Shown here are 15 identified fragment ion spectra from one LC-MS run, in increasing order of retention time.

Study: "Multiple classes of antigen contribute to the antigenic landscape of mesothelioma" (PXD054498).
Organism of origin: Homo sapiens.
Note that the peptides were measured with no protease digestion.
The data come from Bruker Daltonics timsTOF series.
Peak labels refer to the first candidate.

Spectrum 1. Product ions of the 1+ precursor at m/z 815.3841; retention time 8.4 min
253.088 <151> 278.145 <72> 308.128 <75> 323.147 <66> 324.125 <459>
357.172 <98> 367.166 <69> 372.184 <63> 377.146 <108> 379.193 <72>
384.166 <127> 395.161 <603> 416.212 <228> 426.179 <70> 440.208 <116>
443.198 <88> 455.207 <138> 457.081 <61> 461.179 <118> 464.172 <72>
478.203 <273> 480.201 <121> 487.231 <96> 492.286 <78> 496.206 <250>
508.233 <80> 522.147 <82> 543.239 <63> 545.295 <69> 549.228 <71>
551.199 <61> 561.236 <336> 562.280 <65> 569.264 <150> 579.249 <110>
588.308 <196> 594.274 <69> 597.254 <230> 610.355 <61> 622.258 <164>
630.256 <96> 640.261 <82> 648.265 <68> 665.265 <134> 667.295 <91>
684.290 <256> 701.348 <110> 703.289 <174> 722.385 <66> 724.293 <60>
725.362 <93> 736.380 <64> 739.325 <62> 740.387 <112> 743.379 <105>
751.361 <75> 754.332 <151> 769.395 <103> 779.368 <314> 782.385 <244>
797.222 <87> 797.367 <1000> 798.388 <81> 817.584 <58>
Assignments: b2+ at 253.088, b3+ at 324.125, b4+ at 395.161, b5+ at 496.206, b6+ at 597.254, b7+ at 684.290, b4-H2O+ at 377.146, b5-H2O+ at 478.203, b6-H2O+ at 579.249, a4+ at 367.166, a6+ at 569.264, precursor-H2O+ at 797.367
Likeliest peptide: DHAATTSL
Match probability: 99%

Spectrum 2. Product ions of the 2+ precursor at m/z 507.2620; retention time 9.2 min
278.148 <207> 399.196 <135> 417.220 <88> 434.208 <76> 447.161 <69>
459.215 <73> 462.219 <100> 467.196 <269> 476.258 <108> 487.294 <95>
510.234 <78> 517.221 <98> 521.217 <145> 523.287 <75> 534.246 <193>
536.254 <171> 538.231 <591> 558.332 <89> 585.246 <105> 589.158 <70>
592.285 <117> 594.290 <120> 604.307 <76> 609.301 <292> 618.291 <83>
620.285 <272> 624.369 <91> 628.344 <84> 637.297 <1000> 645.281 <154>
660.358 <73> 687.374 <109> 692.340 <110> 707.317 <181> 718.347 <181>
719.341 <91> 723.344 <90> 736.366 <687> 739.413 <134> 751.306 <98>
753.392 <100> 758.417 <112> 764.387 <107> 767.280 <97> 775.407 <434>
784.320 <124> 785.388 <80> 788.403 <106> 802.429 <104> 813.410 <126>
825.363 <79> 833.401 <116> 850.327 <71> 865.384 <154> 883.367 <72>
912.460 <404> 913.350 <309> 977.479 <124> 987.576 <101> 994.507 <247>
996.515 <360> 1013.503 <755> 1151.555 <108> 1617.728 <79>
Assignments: y2+ at 278.148, y7+ at 775.407, y8+ at 912.460, b4+ at 467.196, b5+ at 538.231, b6+ at 637.297, b7+ at 736.366, b7-H2O+ at 718.347, b7-NH3+ at 719.341, a5+ at 510.234, a6+ at 609.301, precursor+ at 1013.503, int NNAV at 399.196
Likeliest peptide: THNNAVVKM
Match probability: 99%
Likely interfering peptide: QEAEAAQRL/2 at m/z 508.26, with y4+ at 487.294, y5+ at 558.332, y6+ at 687.374, y7+ at 758.417

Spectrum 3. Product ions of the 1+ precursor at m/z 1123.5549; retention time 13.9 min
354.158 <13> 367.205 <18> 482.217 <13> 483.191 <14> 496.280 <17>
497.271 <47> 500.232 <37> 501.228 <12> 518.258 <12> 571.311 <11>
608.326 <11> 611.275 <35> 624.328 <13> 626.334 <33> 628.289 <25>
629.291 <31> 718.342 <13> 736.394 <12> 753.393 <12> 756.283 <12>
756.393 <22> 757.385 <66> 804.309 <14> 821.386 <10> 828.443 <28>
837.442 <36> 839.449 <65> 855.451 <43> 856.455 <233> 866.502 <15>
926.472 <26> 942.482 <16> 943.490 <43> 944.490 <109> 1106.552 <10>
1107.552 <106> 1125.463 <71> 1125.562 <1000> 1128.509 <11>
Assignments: y5+ at 624.328, b4+ at 500.232, b5+ at 628.289, b7+ at 855.451, b8+ at 942.482, b4-H2O+ at 482.217, b7-H2O+ at 837.442, b4+ isotope at 501.228
Likeliest peptide: EELQQKVSY
Match probability: 90%

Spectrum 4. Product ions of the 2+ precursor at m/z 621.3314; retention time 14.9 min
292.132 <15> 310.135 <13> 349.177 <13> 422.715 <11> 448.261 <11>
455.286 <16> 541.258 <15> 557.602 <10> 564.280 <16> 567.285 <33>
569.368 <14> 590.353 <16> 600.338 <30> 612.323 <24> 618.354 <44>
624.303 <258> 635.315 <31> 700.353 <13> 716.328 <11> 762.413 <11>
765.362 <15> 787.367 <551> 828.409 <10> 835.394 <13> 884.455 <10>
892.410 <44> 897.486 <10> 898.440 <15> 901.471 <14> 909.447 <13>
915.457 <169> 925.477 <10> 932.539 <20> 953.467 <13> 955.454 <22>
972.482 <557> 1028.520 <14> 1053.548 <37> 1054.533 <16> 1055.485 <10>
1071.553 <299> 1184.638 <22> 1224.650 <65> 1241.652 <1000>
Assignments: y3+ at 310.135, y5+ at 567.285, y6+ at 624.303, y7+ at 787.367, y8+ at 915.457, y9+ at 972.482, y10+ at 1071.553, y11+ at 1184.638, b5+ at 455.286, b6+ at 618.354, b9+ at 932.539, y3-H2O+ at 292.132, y8-NH3+ at 898.440, y9-NH3+ at 955.454, y10-H2O+ at 1053.548, y10-NH3+ at 1054.533, b6-H2O+ at 600.338, a6+ at 590.353, precursor-H2O++ at 612.323, precursor+ at 1241.652
Likeliest peptide: GIVGKYGTRYGA
Match probability: 99%

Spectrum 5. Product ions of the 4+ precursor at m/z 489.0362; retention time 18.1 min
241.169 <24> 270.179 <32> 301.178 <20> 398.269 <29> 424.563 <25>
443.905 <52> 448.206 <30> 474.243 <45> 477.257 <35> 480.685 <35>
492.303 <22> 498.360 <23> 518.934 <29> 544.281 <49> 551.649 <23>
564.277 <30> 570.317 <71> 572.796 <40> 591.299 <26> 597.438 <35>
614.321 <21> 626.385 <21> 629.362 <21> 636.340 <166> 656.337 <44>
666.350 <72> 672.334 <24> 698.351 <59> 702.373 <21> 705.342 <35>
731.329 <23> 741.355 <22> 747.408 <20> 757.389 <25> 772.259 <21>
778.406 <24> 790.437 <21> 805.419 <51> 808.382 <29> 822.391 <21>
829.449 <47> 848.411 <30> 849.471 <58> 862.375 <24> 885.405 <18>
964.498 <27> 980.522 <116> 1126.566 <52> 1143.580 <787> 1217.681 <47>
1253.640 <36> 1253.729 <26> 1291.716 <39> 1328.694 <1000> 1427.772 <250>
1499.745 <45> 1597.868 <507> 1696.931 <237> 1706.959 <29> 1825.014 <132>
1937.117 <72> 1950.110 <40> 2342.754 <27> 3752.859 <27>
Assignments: y6+ at 666.350, y9+ at 980.522, y10+ at 1143.580, y11++ at 636.340, y11+++ at 424.563, y12+ at 1328.694, y13+ at 1427.772, y15+ at 1597.868, y16+ at 1696.931, y17+ at 1825.014, y7-NH3+ at 805.419, y12-NH3++ at 656.337, y15-H2O++ at 790.437, int VGI at 270.179, int KVGI at 398.269
Likeliest peptide: KKVGIVGKYGTRYGASLR
Match probability: 99%

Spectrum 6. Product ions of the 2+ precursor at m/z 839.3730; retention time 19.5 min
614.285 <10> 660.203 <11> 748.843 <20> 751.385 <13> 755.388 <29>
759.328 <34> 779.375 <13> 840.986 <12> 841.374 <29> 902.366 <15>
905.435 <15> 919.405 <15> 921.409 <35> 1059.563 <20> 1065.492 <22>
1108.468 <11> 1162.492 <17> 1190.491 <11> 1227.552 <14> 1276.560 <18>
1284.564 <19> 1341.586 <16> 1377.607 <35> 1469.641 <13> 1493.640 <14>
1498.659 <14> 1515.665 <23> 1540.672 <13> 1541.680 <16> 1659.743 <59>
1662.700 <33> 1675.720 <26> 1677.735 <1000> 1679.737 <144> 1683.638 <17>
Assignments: y6+ at 759.328, y11+ at 1377.607, y12+ at 1540.672, b7+ at 919.405, b10+ at 1276.560, precursor+ at 1677.735, y12+ isotope at 1541.680
Likeliest peptide: HYGYNQRPPYGYY
Match probability: 90%

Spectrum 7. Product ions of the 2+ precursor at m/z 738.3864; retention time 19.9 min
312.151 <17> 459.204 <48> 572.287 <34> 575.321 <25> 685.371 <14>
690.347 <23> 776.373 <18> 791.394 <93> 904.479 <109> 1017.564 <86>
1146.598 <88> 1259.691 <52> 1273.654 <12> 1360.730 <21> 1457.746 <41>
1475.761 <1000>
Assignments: y5+ at 575.321, y6+ at 690.347, y7+ at 791.394, y8+ at 904.479, y9+ at 1017.564, y10+ at 1146.598, y11+ at 1259.691, y12+ at 1360.730, b4+ at 459.204, b5+ at 572.287, b6+ at 685.371, b3-H2O+ at 312.151, precursor+ at 1475.761
Likeliest peptide: DTIEIITDRQSGK
Match probability: 99%

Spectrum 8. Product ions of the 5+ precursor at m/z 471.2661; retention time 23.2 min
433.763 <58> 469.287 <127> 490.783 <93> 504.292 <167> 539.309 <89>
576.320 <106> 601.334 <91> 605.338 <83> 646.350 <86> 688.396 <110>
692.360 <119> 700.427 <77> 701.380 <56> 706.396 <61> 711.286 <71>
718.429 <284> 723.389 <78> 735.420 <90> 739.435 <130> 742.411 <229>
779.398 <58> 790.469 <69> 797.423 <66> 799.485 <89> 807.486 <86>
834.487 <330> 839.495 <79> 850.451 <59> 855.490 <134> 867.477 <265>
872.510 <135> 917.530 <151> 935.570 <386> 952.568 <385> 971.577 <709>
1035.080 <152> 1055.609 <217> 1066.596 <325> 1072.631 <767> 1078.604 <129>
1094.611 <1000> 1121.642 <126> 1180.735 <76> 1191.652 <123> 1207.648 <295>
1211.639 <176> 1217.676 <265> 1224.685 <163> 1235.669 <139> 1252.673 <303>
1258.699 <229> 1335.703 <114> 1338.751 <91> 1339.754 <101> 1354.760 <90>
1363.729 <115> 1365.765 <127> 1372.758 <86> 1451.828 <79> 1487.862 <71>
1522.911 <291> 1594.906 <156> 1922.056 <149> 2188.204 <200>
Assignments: y6+ at 872.510, y7+ at 971.577, y8+ at 1072.631, y9+ at 1258.699, y10+ at 1372.758, b6+ at 739.435, b7+ at 867.477, b8++ at 490.783, b9+ at 1094.611, b13++ at 797.423, b16++ at 1035.080, y5-NH3+ at 742.411, y6-NH3+ at 855.490, y8-NH3+ at 1055.609, y10-H2O+ at 1354.760, b7-NH3+ at 850.451, b9-NH3++ at 539.309, b11-H2O+ at 1363.729, a7+ at 839.495
Likeliest peptide: SKRNPRQINWTVLYRRKH
Match probability: 99%

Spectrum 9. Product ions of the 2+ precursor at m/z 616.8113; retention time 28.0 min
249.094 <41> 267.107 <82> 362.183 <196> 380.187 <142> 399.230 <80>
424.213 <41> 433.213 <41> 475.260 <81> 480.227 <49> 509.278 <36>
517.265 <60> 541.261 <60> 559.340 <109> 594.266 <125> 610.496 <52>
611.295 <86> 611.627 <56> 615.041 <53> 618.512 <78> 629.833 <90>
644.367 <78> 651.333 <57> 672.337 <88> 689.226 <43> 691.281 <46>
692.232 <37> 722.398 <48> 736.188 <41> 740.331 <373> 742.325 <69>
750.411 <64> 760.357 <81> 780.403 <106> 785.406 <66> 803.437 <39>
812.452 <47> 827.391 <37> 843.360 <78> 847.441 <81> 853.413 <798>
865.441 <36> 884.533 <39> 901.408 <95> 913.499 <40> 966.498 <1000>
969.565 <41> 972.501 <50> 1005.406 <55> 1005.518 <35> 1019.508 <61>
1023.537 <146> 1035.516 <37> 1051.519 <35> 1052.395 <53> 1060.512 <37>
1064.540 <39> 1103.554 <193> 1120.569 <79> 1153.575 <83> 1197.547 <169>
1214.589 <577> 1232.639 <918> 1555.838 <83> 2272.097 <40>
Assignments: y4+ at 611.295, y5+ at 740.331, y6+ at 853.413, y7+ at 966.498, y8+ at 1103.554, b2+ at 267.107, b3+ at 380.187, b7+ at 865.441, b8+ at 1051.519, y4-NH3+ at 594.266, b2-H2O+ at 249.094, b3-H2O+ at 362.183, b4-H2O+ at 475.260, b7-H2O+ at 847.441, b7-H2O++ at 424.213, b8-H2O++ at 517.265, a8+ at 1023.537, int LER at 399.230
Likeliest peptide: EHLLERSWY
Match probability: 90%

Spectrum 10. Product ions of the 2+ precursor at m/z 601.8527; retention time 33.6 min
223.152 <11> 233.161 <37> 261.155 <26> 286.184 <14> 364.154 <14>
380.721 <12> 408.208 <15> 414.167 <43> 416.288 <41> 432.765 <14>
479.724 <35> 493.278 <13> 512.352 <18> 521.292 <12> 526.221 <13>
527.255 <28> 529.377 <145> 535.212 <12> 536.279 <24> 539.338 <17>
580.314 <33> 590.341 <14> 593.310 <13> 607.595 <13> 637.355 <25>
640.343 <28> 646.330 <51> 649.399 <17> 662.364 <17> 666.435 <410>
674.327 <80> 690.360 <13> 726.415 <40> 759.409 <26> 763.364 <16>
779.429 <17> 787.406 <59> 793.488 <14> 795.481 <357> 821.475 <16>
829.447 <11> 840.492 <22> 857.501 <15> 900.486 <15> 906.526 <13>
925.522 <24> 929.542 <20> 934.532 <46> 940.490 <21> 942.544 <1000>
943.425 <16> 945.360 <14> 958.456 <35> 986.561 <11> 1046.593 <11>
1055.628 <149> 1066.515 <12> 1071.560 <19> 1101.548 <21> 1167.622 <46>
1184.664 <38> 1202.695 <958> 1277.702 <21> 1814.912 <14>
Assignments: y3+ at 416.288, y4+ at 529.377, y5+ at 666.435, y6+ at 795.481, y7+ at 942.544, y8+ at 1055.628, b2+ at 261.155, b5+ at 674.327, b6+ at 787.406, b7+ at 900.486, y2-NH3+ at 286.184, y4-NH3+ at 512.352, y5-NH3+ at 649.399, y7-NH3+ at 925.522, a2+ at 233.161, a5+ at 646.330, a6+ at 759.409, precursor+ at 1202.695, int FEH at 414.167, int EHII at 493.278, int IFEH at 527.255
Likeliest peptide: FIFEHIIKR
Match probability: 99%

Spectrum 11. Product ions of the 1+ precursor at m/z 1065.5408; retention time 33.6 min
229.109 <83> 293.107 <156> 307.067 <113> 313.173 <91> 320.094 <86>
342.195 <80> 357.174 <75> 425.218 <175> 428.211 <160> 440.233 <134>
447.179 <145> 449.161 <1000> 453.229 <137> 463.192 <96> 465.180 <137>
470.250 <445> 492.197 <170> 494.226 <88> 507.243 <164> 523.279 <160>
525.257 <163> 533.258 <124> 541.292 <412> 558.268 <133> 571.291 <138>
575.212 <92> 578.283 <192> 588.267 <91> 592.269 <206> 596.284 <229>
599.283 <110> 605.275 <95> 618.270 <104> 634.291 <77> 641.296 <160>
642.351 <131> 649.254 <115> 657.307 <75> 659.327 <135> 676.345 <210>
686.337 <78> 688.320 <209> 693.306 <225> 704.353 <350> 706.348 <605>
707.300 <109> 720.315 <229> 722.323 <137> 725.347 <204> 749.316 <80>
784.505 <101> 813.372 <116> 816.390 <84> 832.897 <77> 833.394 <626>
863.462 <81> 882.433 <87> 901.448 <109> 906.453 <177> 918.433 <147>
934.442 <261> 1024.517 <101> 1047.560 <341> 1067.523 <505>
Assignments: y4+ at 525.257, y5+ at 596.284, b3+ at 342.195, b4+ at 470.250, b5+ at 541.292, b6+ at 704.353, b7+ at 833.394, b8+ at 934.442, y4-H2O+ at 507.243, y5-H2O+ at 578.283, b4-NH3+ at 453.229, b5-H2O+ at 523.279, b6-H2O+ at 686.337, a8+ at 906.453, int QAYE at 492.197
Likeliest peptide: EVIQAYETL
Match probability: 99%

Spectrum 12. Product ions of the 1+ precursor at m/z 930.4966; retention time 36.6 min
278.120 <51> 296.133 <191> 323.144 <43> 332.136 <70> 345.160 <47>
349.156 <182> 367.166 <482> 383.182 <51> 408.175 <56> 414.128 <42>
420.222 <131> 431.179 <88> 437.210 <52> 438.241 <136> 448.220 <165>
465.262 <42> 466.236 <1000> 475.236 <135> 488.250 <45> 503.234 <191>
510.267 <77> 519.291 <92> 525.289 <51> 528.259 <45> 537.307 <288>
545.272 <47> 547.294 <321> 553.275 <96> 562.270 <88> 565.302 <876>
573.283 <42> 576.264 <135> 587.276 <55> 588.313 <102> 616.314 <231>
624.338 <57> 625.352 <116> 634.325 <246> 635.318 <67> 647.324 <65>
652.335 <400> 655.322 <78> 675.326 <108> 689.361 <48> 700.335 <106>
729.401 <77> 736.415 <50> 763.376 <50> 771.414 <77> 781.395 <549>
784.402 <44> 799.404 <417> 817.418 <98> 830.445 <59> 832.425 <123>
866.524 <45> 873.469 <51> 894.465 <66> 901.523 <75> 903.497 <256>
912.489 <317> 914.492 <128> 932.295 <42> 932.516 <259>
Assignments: y4+ at 465.262, y7+ at 736.415, y8+ at 873.469, b3+ at 296.133, b4+ at 367.166, b5+ at 466.236, b6+ at 565.302, b7+ at 652.335, b8+ at 799.404, b4-H2O+ at 349.156, b5-H2O+ at 448.220, b6-H2O+ at 547.294, b7-H2O+ at 634.325, b8-H2O+ at 781.395, a5+ at 438.241, a6+ at 537.307, a7+ at 624.338, a8+ at 771.414, precursor-H2O+ at 912.489, b7-H2O+ isotope at 635.318
Likeliest peptide: GHTAVVSFL
Match probability: 99%

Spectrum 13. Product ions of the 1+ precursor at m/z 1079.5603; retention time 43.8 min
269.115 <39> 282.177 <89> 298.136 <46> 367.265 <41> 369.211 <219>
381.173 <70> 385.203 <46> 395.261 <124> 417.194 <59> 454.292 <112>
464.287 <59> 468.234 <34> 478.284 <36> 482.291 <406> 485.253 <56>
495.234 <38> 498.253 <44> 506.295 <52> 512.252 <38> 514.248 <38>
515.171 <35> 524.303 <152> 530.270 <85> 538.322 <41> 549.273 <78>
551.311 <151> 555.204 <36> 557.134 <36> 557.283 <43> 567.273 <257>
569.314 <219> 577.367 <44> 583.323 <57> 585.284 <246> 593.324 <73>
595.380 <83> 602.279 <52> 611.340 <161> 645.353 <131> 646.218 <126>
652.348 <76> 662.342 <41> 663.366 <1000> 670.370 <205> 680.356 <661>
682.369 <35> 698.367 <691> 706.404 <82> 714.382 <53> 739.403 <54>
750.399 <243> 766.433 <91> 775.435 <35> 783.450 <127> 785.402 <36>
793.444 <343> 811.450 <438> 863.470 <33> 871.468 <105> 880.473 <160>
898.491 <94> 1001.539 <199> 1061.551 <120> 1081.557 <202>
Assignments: y2+ at 269.115, y6+ at 663.366, y7+ at 750.399, b4+ at 417.194, b5+ at 514.248, b6+ at 585.284, b7+ at 698.367, b8+ at 811.450, y6-H2O+ at 645.353, b6-H2O+ at 567.273, b7-H2O+ at 680.356, b8-H2O+ at 793.444, b9-H2O+ at 880.473, a6+ at 557.283, a7+ at 670.370, a8+ at 783.450, precursor-H2O+ at 1061.551, int PAL at 282.177, int ISPA at 369.211, int SISP at 385.203, int PALL at 395.261, int PALLS at 482.291
Likeliest peptide: ESISPALLSY
Match probability: 99%

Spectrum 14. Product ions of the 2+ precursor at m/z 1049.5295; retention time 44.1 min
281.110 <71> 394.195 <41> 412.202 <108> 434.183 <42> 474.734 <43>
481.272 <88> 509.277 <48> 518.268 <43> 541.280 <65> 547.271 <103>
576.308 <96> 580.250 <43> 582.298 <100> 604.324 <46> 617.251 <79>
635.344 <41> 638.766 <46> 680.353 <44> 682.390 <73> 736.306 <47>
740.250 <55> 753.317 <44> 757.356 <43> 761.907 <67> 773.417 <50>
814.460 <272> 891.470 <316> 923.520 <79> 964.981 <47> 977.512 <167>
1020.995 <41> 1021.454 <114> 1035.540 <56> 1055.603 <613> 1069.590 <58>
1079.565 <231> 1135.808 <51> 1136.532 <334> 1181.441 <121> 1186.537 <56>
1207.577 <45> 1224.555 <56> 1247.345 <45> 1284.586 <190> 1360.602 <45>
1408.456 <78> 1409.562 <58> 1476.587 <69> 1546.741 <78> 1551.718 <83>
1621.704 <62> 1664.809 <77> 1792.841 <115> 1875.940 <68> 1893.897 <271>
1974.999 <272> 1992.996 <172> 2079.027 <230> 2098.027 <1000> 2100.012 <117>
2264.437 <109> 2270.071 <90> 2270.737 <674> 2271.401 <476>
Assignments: y6+ at 604.324, y8+ at 814.460, y9+ at 977.512, y11+ at 1207.577, b5+ at 576.308, b8+ at 891.470, b11+ at 1284.586, b14+ at 1551.718, b15+ at 1664.809, b16+ at 1792.841, b17+ at 1893.897, b18+ at 1992.996, b17-H2O+ at 1875.940, b18-H2O+ at 1974.999, precursor+ at 2098.027
Likeliest peptide: VAYKNPAFDDYPLGLQTVS
Match probability: 99%

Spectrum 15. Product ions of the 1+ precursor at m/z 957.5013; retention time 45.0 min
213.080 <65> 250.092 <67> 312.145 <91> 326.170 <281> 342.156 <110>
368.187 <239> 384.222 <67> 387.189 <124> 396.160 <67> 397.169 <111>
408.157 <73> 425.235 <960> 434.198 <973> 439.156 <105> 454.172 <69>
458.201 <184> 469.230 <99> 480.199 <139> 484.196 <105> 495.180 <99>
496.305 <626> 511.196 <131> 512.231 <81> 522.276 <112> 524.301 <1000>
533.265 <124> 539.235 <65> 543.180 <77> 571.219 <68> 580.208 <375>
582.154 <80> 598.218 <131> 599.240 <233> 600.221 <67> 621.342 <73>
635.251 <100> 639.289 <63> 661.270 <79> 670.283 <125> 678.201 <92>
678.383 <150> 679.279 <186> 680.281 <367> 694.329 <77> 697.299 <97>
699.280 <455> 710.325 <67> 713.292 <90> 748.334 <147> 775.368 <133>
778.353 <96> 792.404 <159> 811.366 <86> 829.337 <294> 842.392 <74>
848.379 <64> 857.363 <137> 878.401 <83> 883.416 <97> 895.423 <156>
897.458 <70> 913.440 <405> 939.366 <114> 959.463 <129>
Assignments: y4+ at 434.198, y5+ at 533.265, b3+ at 312.145, b4+ at 425.235, b5+ at 524.301, b6+ at 621.342, b7+ at 678.383, b8+ at 792.404, b8-NH3+ at 775.368, a5+ at 496.305, int PDL at 326.170, int VPGN at 368.187
Likeliest peptide: VPDLVPGNF
Match probability: 99%